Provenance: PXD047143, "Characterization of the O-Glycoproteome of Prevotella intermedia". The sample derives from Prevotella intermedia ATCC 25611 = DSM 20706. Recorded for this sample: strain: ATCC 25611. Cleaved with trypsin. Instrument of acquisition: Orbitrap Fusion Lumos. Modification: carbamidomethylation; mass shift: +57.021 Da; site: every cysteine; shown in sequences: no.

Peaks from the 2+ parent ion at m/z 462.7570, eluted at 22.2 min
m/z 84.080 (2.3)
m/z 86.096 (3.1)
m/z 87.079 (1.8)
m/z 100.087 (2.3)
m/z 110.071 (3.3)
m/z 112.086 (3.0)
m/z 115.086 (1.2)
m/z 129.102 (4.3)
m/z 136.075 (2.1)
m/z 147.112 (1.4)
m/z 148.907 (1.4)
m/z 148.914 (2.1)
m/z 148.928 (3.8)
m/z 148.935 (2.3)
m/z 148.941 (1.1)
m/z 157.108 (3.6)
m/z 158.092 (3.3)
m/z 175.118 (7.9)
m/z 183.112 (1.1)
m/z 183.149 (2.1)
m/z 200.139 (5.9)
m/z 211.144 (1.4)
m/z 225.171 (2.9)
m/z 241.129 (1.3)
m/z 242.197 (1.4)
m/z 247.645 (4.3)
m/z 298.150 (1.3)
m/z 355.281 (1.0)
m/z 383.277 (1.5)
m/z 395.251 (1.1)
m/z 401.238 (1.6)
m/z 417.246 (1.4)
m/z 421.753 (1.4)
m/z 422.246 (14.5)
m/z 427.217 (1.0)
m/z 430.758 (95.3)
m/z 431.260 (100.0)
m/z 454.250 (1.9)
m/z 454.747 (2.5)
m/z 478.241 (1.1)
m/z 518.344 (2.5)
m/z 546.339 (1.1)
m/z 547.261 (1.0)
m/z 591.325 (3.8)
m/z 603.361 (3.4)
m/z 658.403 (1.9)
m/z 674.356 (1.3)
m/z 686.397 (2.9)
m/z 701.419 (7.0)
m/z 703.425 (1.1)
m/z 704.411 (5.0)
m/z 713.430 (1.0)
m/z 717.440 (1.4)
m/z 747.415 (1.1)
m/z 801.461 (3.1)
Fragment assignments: [(175.118, "y_1"), (383.277, "b_3"), (546.339, "b_4"), (603.361, "b_5"), (157.108, "y_1-H2O"), (158.092, "y_1-NH3"), (478.241, "y_4-CH4SO"), (591.325, "y_5-CH4SO"), (704.411, "y_6-CH4SO"), (686.397, "b_6-CH4SO"), (242.197, "a_2"), (355.281, "a_3"), (518.344, "a_4"), (430.758, "precursor-CH4SO²⁺"), (454.250, "precursor-NH3²⁺"), (86.096, "immonium L/I"), (112.086, "immonium R-NH3"), (136.075, "immonium Y"), (431.260, "precursor-CH4SO²⁺+i")]
First choice: RILYGM[+15.9949]R [strong]
Calculated mass: 923.5011 Da; Precursor error: -1.8 ppm; Share of listed intensity explained: 73%; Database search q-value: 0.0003; Precursor neutral mass: 923.499 Da